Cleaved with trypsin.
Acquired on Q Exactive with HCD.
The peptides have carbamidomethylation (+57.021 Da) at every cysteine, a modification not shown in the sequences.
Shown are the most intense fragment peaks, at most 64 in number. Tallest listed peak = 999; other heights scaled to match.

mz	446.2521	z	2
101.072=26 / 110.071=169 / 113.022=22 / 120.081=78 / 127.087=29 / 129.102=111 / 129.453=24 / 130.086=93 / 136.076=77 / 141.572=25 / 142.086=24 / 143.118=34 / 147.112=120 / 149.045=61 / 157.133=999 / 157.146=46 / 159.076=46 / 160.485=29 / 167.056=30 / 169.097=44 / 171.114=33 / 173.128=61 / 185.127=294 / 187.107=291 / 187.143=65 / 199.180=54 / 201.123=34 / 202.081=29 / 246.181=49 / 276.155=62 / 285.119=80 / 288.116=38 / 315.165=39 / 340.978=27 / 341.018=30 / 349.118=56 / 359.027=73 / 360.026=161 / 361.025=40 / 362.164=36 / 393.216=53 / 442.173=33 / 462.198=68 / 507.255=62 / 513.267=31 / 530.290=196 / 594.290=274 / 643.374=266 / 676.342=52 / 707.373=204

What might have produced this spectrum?
ALLSNM[+15.9949]VK, probability 99%

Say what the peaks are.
{"y1-H2O": 129.102, "y1-NH3": 130.086, "y1": 147.112, "a2": 157.133, "internal LS-CO": 173.128, "b2": 185.127, "internal LS": 201.123, "internal SN": 202.081, "y2": 246.181, "internal LSN": 315.165, "internal SNM[+15.9949]": 349.118, "y3": 393.216, "internal LSNM[+15.9949]": 462.198, "y4": 507.255, "y5-CH4SO": 530.290, "y5": 594.290, "y6-CH4SO": 643.374, "y6": 707.373}

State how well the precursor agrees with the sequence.
The calculated m/z comes out at 446.2520, for an error of +0.1 ppm.